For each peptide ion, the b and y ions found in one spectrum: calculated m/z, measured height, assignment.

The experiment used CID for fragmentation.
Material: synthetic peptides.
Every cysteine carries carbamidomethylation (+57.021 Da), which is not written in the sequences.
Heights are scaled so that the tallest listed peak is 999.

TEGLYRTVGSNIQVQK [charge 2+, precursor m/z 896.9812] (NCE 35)
275.171 47 y2+
288.119 23 b3+
374.240 123 y3+
401.203 15 b4+
437.243 13 y8++
489.256 5 b9++
502.298 87 y4+
537.301 17 y10++
564.266 39 b5+
589.794 35 b11++
615.352 105 y11++
615.382 105 y5+
646.336 107 b12++
696.883 82 y12++
710.365 148 b13++
720.367 162 b6+
729.425 71 y6+
753.425 25 y13++
759.899 115 b14++
781.936 999 y14++
816.457 119 y7+
821.415 150 b7+
823.928 91 b15++
846.457 67 y15++
873.479 283 y8+
920.484 322 b8+
972.547 85 y9+
977.505 143 b9+
1064.537 108 b10+
1073.595 114 y10+
1178.580 196 b11+
1229.696 60 y11+
1291.664 419 b12+
1392.759 52 y12+
1419.723 480 b13+
1505.844 5 y13+
1518.791 560 b14+
1562.865 8 y14+
1646.850 131 b15+

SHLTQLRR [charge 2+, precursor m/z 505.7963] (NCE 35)
175.119 561 y1+
220.119 24 b4++
225.098 883 b2+
284.148 43 b5++
331.220 71 y2+
338.182 550 b3+
393.751 231 y6++
439.230 122 b4+
444.304 136 y3+
462.280 417 y7++
567.289 121 b5+
572.363 88 y4+
673.410 273 y5+
680.373 120 b6+
786.494 261 y6+
836.474 999 b7+

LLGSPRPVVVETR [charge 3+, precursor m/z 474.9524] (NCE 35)
175.119 1 y1+
203.108 1 y3++
227.175 80 b2+
252.642 2 y4++
276.167 14 y2+
284.197 4 b3+
302.177 2 y5++
312.695 1 b6++
351.711 1 y6++
361.221 2 b7++
371.229 16 b4+
400.237 2 y7++
405.209 5 y3+
410.756 3 b8++
460.290 8 b9++
468.282 4 b5+
504.278 9 y4+
509.824 2 b10++
526.814 64 y9++
570.330 19 y10++
574.345 11 b11++
598.841 999 y11++
603.346 13 y5+
624.383 2 b6+
624.869 2 b12++
655.383 64 y12++
702.414 1 y6+
721.436 1 b7+
799.467 1 y7+
820.504 1 b8+
919.572 1 b9+
1018.641 1 b10+
1147.683 1 b11+

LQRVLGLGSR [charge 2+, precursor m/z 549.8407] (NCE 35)
175.119 142 y1+
242.150 189 b2+
245.143 102 y5++
262.151 48 y2+
319.172 178 y3+
334.216 17 b6++
351.219 53 y7++
398.251 351 b3+
419.269 48 b8++
429.269 281 y8++
432.257 136 y4+
462.785 64 b9++
489.278 601 y5+
493.299 228 y9++
497.319 206 b4+
602.362 595 y6+
610.404 300 b5+
667.425 162 b6+
701.430 999 y7+
780.509 514 b7+
837.531 258 b8+
857.532 50 y8+
924.562 345 b9+

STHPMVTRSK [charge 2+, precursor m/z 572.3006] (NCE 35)
189.087 14 b2+
234.145 52 y2+
326.146 206 b3+
327.157 22 b6++
361.205 11 y6++
377.681 1 b7++
390.246 12 y3+
409.731 106 y7++
423.199 17 b4+
455.732 17 b8++
478.261 421 y8++
491.294 67 y4+
499.248 84 b9++
554.239 171 b5+
590.362 52 y5+
653.308 35 b6+
721.403 60 y6+
754.355 16 b7+
818.455 999 y7+
910.456 26 b8+
955.514 26 y8+
997.488 23 b9+
1056.562 3 y9+

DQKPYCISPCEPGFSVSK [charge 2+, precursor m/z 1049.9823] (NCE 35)
333.213 11 y3+
372.188 21 b3+
420.245 54 y4+
469.241 6 b4+
505.734 4 y9++
545.255 7 b9++
554.261 8 y10++
567.314 18 y5+
624.335 21 y6+
625.271 12 b10++
632.304 29 b5+
654.319 4 y12++
721.388 591 y7+
734.334 6 y13++
738.318 3 b12++
766.829 2 b13++
792.334 35 b6+
840.363 7 b14++
850.430 47 y8+
864.392 185 y15++
883.879 18 b15++
905.419 198 b7+
928.440 409 y16++
933.413 15 b16++
976.930 45 b17++
992.451 999 b8+
992.469 999 y17++
1010.461 79 y9+
1089.503 26 b9+
1107.514 610 y10+
1194.546 593 y11+
1249.534 29 b10+
1307.630 114 y12+
1378.577 315 b11+
1467.661 95 y13+
1475.629 5 b12+
1532.651 11 b13+
1630.724 26 y14+
1679.719 39 b14+
1727.777 578 y15+
1766.751 13 b15+
1855.872 3 y16+
1865.820 27 b16+
1952.852 6 b17+

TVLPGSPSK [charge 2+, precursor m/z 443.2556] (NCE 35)
147.113 5 y1+
201.123 467 b2+
234.145 1 y2+
238.129 1 y5++
286.656 34 y6++
314.207 393 b3+
331.198 8 y3+
343.198 252 y7++
392.732 2 y8++
418.230 4 y4+
468.282 2 b5+
475.251 20 y5+
555.314 11 b6+
572.304 999 y6+
652.366 1 b7+
685.388 777 y7+
739.398 5 b8+
784.456 2 y8+

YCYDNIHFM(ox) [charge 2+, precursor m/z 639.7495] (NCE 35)
282.136 1 y4++
313.122 60 y2+
324.101 352 b2+
339.157 1 y5++
450.181 192 y3+
478.203 9 y7++
483.692 6 b7++
487.165 47 b3+
557.227 21 b8++
558.218 218 y8++
563.265 70 y4+
602.192 51 b4+
677.308 102 y5+
716.234 24 b5+
792.334 258 y6+
829.319 52 b6+
955.398 999 y7+
966.377 50 b7+
1113.446 23 b8+
1115.428 27 y8+

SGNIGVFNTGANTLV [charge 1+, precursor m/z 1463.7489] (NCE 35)
446.261 7 y4+
517.298 7 y5+
528.278 15 b6+
574.320 11 y6+
675.346 117 b7+
675.367 117 y7+
789.389 332 b8+
789.410 332 y8+
890.437 193 b9+
936.479 348 y9+
947.458 54 b10+
1018.495 188 b11+
1035.547 29 y10+
1092.568 325 y11+
1132.538 273 b12+
1205.652 203 y12+
1233.586 539 b13+
1319.695 165 y13+
1346.670 999 b14+
1376.717 20 y14+

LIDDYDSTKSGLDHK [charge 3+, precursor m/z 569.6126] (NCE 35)
200.103 5 y3++
227.175 58 b2+
284.172 36 y2+
285.156 4 y5++
328.672 5 y6++
342.202 9 b3+
392.719 2 y7++
399.199 7 y3+
443.243 5 y8++
457.229 14 b4+
486.759 9 y9++
526.251 8 b9++
544.273 5 y10++
598.278 1 b11++
620.293 8 b5+
625.804 18 y11++
656.336 6 y6+
683.318 81 y12++
712.333 50 b13++
735.320 9 b6+
740.831 999 y13++
780.862 9 b14++
784.431 7 y7+
797.373 75 y14++
822.352 1 b7+
885.479 1 y8+
923.399 4 b8+
972.511 2 y9+
1051.494 1 b9+